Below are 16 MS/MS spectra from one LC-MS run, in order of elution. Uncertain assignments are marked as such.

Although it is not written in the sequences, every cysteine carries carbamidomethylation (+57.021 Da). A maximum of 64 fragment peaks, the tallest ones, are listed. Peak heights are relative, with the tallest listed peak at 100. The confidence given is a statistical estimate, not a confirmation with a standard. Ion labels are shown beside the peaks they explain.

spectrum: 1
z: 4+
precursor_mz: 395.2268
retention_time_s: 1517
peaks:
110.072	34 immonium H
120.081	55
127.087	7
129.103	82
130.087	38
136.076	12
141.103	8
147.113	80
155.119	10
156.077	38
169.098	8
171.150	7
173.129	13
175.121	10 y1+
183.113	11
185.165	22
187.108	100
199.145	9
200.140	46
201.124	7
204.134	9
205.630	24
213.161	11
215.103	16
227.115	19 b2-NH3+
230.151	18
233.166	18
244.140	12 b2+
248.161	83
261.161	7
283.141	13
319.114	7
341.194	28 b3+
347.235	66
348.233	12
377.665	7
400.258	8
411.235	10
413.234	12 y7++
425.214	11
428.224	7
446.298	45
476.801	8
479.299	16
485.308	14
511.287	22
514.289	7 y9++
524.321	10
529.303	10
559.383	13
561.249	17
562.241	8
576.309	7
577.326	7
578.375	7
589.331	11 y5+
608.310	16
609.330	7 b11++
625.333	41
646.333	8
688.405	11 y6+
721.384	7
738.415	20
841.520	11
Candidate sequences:
1) SRPPITTHVLDVSR (prob. 0.90)
Modified residues: none | Elemental formula: C68H116N22O21 | Backbone bonds with an ion: 8 of 13 | Precursor neutral mass: 1576.878 Da

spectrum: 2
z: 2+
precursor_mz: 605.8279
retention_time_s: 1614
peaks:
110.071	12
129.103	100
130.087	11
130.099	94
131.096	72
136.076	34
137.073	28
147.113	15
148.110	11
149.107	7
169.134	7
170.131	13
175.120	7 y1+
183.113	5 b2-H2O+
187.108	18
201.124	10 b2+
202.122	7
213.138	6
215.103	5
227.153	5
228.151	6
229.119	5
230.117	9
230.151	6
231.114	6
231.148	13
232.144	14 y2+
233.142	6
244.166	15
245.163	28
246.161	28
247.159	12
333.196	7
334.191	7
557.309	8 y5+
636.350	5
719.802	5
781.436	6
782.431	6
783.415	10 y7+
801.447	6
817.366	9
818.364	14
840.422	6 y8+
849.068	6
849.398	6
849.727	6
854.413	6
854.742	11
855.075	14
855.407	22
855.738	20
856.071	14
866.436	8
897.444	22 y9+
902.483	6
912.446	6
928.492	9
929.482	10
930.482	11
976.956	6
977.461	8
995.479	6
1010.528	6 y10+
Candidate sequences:
1) VTIGGPEPVEGR (prob. 0.90)
Modified residues: none | Elemental formula: C52H87N15O18 | Backbone bonds with an ion: 7 of 11 | Precursor neutral mass: 1209.641 Da

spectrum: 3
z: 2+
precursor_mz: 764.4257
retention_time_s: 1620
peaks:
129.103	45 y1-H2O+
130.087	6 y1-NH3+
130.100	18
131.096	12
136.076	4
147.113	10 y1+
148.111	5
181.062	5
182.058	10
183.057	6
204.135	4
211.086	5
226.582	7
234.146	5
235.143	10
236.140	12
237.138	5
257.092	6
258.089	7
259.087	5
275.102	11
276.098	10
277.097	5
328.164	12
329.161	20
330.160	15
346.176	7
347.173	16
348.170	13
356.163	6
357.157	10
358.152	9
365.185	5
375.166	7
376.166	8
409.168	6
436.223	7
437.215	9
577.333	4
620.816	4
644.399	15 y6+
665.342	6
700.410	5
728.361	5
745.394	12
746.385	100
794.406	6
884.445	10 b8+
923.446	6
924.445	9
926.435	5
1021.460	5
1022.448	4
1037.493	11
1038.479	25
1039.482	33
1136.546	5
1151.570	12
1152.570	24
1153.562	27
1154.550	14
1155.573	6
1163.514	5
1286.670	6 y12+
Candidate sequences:
1) KLAEDNNVPLSSIK (prob. 0.60)
Precursor neutral mass: 1526.837 Da

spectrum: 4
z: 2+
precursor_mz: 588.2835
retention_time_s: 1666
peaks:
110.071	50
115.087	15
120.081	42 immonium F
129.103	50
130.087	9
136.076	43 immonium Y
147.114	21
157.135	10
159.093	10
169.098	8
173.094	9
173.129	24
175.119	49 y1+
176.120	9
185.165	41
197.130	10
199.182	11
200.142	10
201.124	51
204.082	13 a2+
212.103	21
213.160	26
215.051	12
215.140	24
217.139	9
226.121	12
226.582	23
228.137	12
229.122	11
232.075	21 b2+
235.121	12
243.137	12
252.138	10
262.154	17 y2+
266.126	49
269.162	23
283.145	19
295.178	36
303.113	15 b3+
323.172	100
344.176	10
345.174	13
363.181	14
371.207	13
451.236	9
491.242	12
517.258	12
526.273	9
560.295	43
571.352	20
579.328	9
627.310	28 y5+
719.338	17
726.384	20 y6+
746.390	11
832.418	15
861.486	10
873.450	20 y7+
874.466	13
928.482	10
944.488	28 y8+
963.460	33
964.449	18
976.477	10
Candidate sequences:
1) ACAFVTYTSR (prob. 0.99)
Modified residues: only the fixed ones | Elemental formula: C51H78N14O16S | Backbone bonds with an ion: 6 of 9 | Precursor neutral mass: 1174.552 Da

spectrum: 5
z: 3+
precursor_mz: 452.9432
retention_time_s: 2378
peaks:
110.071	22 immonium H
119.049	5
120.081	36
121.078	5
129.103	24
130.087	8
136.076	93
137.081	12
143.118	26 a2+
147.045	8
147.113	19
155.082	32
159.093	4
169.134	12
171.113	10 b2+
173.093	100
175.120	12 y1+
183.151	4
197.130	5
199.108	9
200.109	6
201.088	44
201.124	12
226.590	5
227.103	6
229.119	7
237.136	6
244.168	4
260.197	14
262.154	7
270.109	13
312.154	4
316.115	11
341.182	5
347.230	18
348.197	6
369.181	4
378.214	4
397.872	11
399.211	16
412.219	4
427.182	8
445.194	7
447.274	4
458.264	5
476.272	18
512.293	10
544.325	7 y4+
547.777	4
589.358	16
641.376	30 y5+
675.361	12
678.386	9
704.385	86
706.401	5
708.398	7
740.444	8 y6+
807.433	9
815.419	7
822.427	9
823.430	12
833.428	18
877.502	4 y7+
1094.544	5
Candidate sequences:
1) GLVPLHVPLQQR (prob. 0.90)
Modified residues: none | Elemental formula: C62H105N19O15 | Backbone bonds with an ion: 6 of 11 | Precursor neutral mass: 1355.808 Da

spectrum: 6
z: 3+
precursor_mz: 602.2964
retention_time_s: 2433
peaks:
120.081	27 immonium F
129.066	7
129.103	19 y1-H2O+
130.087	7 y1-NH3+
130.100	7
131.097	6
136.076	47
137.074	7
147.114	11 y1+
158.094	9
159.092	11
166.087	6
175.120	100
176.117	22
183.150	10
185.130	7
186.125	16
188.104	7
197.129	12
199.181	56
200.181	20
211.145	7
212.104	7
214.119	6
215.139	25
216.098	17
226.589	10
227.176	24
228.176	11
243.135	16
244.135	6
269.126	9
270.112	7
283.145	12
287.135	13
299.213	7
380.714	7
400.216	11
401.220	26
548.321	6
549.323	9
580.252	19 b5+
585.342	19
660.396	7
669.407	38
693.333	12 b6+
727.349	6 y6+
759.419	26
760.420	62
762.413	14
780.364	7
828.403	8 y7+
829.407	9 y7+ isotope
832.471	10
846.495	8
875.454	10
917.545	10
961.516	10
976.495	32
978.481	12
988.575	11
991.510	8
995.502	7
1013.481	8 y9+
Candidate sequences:
1) DHAQQIVNATTNFMSK (prob. 0.90)
Modified residues: none | Elemental formula: C76H121N23O26S | Backbone bonds with an ion: 6 of 15 | Precursor neutral mass: 1803.867 Da

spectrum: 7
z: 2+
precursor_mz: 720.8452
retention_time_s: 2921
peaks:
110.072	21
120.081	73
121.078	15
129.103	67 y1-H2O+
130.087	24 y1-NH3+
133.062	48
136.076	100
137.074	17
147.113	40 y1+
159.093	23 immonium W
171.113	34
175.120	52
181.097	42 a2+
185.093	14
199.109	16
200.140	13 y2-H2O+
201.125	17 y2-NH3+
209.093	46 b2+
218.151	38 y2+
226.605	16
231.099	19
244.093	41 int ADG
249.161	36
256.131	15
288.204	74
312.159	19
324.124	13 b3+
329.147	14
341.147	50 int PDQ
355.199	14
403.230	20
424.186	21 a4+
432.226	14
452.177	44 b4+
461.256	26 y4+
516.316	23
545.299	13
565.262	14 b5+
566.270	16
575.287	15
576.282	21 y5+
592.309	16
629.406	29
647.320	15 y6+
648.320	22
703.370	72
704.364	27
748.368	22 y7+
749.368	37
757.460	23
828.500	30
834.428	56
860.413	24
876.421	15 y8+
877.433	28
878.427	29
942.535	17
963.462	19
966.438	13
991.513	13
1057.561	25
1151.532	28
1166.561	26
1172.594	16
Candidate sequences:
1) [Gln->pyro-Glu]-QPDQLQTADGWAK (prob. 0.99)
Modified residues: cyclisation to pyroglutamate on the N-terminus | Elemental formula: C63H93N17O22 | Backbone bonds with an ion: 10 of 12 | Precursor neutral mass: 1439.676 Da

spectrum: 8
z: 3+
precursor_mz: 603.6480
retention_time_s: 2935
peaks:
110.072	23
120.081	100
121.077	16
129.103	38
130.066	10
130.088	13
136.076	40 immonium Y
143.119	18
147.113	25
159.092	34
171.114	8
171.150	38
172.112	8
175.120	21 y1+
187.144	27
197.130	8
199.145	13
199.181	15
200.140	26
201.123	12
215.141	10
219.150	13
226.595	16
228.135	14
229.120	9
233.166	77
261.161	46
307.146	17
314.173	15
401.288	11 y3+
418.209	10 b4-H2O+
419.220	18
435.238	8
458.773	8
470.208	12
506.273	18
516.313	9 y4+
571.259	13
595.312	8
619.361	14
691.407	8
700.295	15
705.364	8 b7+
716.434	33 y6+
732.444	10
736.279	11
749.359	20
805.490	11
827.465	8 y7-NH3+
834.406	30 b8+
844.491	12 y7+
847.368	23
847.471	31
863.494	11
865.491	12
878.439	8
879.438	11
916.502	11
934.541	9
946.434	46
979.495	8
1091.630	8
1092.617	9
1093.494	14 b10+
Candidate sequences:
1) SGYKPTAEMQLSDLLR (prob. 0.90)
Modified residues: none | Elemental formula: C78H129N21O26S | Backbone bonds with an ion: 7 of 15 | Precursor neutral mass: 1807.922 Da
Apparently also in the isolation window: LFVFETYCK, 2+, precursor 603.80. Ions: y1+ 147.11, b2+ 261.16, y2+ 307.15, y3+ 470.21, y4+ 571.26, y5+ 700.30, y6+ 847.37, y7+ 946.43

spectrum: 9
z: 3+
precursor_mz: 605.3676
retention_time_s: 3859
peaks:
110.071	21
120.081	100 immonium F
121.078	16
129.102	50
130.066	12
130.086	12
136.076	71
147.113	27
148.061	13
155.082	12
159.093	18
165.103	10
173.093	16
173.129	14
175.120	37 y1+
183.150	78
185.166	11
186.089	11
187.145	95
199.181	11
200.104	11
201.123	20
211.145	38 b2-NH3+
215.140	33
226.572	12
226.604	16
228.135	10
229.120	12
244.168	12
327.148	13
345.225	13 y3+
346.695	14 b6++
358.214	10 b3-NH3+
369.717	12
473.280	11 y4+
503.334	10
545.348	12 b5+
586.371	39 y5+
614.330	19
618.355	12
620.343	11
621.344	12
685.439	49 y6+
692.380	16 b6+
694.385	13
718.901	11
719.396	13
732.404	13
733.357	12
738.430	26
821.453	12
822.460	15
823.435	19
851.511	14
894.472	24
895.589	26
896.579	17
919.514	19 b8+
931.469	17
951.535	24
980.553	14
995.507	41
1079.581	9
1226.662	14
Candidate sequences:
1) KVFGLM[Oxidation]INPLVLQGIR (prob. 0.99)
Modified residues: oxidation on M6 | Elemental formula: C84H144N22O20S | Backbone bonds with an ion: 8 of 15 | Precursor neutral mass: 1813.081 Da

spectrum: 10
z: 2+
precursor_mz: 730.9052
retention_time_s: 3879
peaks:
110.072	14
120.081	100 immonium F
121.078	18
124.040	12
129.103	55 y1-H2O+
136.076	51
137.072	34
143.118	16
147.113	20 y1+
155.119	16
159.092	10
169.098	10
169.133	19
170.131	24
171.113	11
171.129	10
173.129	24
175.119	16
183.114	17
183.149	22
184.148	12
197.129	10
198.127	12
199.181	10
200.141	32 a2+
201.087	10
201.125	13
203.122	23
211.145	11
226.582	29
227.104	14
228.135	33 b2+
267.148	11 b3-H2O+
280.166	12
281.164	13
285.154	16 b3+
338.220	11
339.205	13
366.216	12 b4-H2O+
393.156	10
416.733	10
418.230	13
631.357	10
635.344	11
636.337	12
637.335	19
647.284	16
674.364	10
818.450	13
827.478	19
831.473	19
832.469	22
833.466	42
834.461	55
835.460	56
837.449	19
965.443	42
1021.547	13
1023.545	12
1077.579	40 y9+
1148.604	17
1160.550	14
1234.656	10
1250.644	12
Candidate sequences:
1) QVGVPSLVCFLNK (prob. 0.90)
Modified residues: only the fixed ones | Elemental formula: C66H109N17O18S | Backbone bonds with an ion: 4 of 12 | Precursor neutral mass: 1459.796 Da

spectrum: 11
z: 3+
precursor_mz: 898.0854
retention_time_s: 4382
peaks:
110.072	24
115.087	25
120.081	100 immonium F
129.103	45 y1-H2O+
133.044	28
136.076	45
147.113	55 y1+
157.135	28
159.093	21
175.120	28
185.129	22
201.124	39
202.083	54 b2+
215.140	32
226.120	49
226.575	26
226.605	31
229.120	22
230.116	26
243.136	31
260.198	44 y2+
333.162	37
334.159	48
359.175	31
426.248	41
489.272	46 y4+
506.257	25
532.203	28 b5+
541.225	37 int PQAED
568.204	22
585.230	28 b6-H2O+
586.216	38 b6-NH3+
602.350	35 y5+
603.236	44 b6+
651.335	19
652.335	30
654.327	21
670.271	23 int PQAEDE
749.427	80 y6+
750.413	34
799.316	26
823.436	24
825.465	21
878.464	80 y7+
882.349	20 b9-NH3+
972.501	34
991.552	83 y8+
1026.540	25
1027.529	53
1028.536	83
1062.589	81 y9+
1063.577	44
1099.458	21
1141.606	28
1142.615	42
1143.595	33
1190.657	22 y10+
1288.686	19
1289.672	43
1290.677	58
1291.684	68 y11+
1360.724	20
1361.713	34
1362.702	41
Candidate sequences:
1) NSNSEAPQAEDEETQALEFLNDIK (prob. 0.99)
Modified residues: none | Elemental formula: C112H174N30O47 | Backbone bonds with an ion: 13 of 23 | Precursor neutral mass: 2691.234 Da

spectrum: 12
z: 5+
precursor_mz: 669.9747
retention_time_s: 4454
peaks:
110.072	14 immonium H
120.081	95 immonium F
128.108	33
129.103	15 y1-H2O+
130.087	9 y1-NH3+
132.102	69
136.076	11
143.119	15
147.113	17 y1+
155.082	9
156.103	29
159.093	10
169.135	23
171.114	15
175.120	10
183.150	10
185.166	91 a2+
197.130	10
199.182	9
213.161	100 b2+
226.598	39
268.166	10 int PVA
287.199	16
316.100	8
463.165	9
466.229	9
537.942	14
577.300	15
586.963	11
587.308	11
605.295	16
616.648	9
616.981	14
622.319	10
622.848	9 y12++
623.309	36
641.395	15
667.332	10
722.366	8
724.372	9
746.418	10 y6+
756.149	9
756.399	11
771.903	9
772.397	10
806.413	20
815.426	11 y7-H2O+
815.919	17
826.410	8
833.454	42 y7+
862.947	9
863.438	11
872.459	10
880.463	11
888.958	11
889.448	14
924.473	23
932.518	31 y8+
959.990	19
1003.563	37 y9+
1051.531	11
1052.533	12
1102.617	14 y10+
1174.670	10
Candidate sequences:
1) VLIPVAVCHALGHVTSNVSFAAVAVSFTHTIK (prob. 0.90)
Modified residues: only the fixed ones | Elemental formula: C153H245N41O41S | Backbone bonds with an ion: 8 of 31 | Precursor neutral mass: 3344.837 Da

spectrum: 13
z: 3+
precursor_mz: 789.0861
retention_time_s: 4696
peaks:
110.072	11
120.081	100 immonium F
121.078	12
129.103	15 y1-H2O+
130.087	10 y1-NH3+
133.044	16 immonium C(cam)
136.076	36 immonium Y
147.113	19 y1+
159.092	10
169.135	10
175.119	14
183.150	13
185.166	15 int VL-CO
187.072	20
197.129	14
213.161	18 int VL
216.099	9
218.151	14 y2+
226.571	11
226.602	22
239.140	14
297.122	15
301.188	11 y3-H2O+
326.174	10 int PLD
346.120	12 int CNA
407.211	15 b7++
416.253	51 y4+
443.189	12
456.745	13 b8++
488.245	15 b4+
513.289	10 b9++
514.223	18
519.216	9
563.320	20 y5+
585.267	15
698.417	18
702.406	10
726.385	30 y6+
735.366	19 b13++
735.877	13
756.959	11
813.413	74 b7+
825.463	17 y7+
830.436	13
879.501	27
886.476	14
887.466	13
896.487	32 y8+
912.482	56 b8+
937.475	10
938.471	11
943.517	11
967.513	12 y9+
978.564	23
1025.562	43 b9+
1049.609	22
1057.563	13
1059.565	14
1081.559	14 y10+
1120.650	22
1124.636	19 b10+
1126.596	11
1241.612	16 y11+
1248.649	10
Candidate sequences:
1) RTETPLDVLVCNAAVYFPTAK (prob. 0.99)
Modified residues: only the fixed ones | Elemental formula: C106H169N27O32S | Backbone bonds with an ion: 14 of 20 | Precursor neutral mass: 2364.236 Da

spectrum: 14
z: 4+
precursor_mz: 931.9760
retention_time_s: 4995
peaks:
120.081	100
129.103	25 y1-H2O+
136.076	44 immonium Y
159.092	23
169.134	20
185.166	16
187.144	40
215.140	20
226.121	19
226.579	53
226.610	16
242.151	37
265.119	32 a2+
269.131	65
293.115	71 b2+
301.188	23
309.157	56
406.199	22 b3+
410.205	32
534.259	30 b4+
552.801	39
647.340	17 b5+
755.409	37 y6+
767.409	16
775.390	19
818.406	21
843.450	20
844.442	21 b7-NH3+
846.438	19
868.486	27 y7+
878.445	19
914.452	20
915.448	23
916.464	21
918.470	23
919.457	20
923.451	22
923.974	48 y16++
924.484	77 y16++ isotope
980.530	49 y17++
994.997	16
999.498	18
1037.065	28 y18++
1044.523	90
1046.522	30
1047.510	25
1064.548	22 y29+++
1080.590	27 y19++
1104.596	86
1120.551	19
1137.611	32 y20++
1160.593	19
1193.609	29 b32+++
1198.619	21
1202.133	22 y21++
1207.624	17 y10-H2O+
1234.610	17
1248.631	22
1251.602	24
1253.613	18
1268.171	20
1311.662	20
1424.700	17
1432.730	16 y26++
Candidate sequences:
1) YEIQLTIGDASMENSLLSNIGHIELDLPERPEK (prob. 0.90)
Modified residues: none | Elemental formula: C162H262N42O56S | Backbone bonds with an ion: 14 of 32 | Precursor neutral mass: 3723.875 Da

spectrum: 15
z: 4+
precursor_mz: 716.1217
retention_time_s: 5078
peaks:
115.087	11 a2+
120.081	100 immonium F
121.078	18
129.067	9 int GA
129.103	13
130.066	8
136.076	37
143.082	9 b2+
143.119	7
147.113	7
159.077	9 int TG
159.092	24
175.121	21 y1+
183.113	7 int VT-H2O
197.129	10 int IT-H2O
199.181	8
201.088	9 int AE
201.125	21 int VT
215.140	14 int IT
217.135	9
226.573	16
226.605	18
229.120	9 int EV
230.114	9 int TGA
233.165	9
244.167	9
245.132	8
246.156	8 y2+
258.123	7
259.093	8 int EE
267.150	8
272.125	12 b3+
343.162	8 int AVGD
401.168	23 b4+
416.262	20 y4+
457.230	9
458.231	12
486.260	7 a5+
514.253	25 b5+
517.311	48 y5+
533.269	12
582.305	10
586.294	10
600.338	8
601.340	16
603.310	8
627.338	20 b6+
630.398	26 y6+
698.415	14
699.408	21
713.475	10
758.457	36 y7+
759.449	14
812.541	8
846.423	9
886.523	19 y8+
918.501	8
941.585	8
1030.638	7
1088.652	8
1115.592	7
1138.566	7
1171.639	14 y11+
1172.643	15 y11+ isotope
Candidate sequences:
1) AAEEIIFGDSEVTTGAVGDLQQITGLAR (prob. 0.90)
Modified residues: none | Elemental formula: C123H201N33O45 | Backbone bonds with an ion: 13 of 27 | Precursor neutral mass: 2860.458 Da

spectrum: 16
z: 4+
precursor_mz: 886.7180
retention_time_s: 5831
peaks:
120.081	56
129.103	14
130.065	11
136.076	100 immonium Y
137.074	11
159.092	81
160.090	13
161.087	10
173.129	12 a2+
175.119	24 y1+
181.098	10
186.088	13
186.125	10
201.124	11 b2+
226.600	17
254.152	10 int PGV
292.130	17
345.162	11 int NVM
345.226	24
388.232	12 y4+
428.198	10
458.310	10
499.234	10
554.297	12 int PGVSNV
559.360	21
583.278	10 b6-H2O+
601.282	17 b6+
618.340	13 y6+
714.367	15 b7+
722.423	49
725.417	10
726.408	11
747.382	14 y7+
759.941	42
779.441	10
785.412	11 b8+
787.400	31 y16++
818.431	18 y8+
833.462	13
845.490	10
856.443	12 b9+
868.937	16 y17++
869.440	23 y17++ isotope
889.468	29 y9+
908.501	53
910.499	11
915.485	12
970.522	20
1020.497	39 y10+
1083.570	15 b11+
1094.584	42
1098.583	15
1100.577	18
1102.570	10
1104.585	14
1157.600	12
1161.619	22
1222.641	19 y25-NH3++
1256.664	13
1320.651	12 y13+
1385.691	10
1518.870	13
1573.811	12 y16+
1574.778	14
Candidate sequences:
1) SLEAEAIAANIPALTTAGIYPGVSNVMAAEMVAAAR (prob. 0.90)
Modified residues: none | Elemental formula: C154H255N41O50S2 | Backbone bonds with an ion: 16 of 35 | Precursor neutral mass: 3542.843 Da

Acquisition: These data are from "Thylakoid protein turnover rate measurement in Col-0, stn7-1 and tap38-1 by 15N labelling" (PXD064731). Biological source: Arabidopsis thaliana. Conditions of this sample: strain: Col-0; genotype: wild type; treatment: 15N metabolic labelling. Digested with trypsin. Data were collected with HCD fragmentation on Orbitrap Exploris 240.